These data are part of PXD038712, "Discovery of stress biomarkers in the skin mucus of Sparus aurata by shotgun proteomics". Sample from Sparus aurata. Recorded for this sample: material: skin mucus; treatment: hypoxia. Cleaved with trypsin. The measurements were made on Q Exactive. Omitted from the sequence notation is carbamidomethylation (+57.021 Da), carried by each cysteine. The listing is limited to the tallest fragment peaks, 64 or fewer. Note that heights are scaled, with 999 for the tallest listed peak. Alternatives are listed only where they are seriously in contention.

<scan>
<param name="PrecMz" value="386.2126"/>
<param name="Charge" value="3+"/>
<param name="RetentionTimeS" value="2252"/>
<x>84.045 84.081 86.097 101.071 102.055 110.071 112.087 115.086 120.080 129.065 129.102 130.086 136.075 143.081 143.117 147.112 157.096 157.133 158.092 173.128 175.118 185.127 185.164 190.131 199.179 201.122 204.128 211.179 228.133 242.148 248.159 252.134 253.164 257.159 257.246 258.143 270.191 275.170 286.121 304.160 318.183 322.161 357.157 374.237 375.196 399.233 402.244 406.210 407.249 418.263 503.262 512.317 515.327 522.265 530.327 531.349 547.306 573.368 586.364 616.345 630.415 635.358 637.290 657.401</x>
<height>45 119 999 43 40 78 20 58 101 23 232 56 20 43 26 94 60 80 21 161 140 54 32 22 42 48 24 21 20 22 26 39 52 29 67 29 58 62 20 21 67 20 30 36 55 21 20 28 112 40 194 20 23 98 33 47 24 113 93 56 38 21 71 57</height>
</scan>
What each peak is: 175.118 y1 | 304.160 y2 | 375.196 y3 | 522.265 y4 | 637.290 y5 | 270.191 b2 | 407.249 b3 | 204.128 b3(2+) | 635.358 b5 | 318.183 b5(2+) | 158.092 y1-NH3 | 253.164 b2-NH3 | 84.045 immonium E-H2O | 86.097 immonium L/I | 102.055 immonium E | 110.071 immonium H | 112.087 immonium R-NH3 | 120.080 immonium F
Possible identities:
#1 LRHIDFAER - 99%
Modifications: none; Theoretical neutral mass: 1155.6149 Da; Protein: Large ribosomal subunit protein uL2 (RPL8, A0A671XW20); Protein positions: 29-37; Species: Sparus aurata; Observed mass: 1155.616 Da